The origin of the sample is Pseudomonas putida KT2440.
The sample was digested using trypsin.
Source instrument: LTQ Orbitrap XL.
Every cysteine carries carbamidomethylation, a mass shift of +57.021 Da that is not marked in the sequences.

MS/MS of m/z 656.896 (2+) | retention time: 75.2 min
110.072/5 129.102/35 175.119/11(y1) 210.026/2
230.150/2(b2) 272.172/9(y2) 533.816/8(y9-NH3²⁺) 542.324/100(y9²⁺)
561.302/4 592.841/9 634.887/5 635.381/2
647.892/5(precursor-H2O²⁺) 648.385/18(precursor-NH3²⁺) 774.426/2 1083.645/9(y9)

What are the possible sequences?
KTPLVQFARPR
Certainty: confident, 99%

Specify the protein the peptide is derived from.
DNA gyrase subunit A (gyrA, Q88M08), residues 701 to 711.